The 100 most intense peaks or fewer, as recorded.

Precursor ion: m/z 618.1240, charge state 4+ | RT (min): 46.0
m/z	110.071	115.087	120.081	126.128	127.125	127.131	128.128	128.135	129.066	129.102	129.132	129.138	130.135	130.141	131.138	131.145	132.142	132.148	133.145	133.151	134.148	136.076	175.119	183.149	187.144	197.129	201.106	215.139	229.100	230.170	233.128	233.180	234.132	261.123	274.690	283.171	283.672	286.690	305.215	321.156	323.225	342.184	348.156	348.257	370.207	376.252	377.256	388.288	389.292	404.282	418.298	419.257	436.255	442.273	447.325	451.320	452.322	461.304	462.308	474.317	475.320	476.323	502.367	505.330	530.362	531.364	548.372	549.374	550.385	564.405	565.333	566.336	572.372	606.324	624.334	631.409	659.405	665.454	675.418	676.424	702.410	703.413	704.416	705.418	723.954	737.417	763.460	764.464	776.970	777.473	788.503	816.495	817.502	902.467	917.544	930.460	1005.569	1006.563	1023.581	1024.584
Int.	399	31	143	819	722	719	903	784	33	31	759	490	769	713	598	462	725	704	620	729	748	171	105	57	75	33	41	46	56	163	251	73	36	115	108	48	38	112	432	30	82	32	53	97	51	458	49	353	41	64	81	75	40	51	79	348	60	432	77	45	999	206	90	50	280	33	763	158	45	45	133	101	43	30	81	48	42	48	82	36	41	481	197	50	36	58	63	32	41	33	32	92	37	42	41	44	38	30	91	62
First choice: [TMTpro]-AVPMLTPK[TMTpro]PYSQPK[TMTpro]
Posterior probability: 0.99
Also possible: none
Formula: C96[13C]21H192N20[15N]6O28S; Mass error: +0.9 ppm; Explained intensity: 84%; Bonds covered: 10 of 13; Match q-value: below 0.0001; Species: Homo sapiens; Measured neutral mass: 2468.467 Da
Interpreted peaks:
- 126.128: reporter ion
- 127.125: reporter ion
- 127.131: reporter ion
- 128.128: reporter ion
- 128.135: reporter ion
- 129.132: reporter ion
- 129.138: reporter ion
- 130.135: reporter ion
- 130.141: reporter ion
- 131.138: reporter ion
- 131.145: reporter ion
- 132.142: reporter ion
- 132.148: reporter ion
- 133.145: reporter ion
- 133.151: reporter ion
- 134.148: reporter ion
- 136.076: Imm-Y
- 187.144: internal-LT-CO
- 197.129: internal-VP
- 201.106: internal-PM-CO
- 215.139: internal-LT
- 229.100: internal-PM
- 233.128: internal-PY-CO
- 234.132: internal-PY-CO M+1
- 261.123: internal-PY
- 274.690: y(2)(2+)
- 305.215: cleaved tag
- 342.184: internal-PML
- 348.156: internal-PYS
- 348.257: a(1)
- 376.252: b(1)
- 377.256: b(1) M+1
- 447.325: a(2)
- 451.320: y(1)
- 452.322: y(1) M+1
- 475.320: b(2)
- 476.323: b(2) M+1
- 530.362: y(2)-H2O
- 531.364: y(2)-H2O M+1
- 548.372: y(2)
- 549.374: y(2) M+1
- 572.372: b(3)
- 631.409: internal-TPK[TMTpro]
- 659.405: y(3)-NH3
- 675.418: a(4)
- 676.424: a(4) M+1
- 703.413: b(4)
- 704.416: b(4) M+1
- 705.418: b(4) M+2
- 723.954: b(8)(2+)
- 763.460: y(4)
- 764.464: y(4) M+1
- 776.970: y(8)(2+)
- 777.473: y(8)(2+) M+1
- 788.503: a(5)
- 816.495: b(5)
- 817.502: b(5) M+1
- 917.544: b(6)
- 1005.569: y(6)-H2O
- 1006.563: y(6)-H2O M+1
- 1023.581: y(6)
- 1024.584: y(6) M+1

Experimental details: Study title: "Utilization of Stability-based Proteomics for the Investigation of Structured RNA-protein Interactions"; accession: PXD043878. The sample derives from Homo sapiens. Experimental condition: strain: LNCaP; material: nuclear lysate. Digestion protease: trypsin. MS instrument: Orbitrap Exploris 480 | fragmentation: HCD.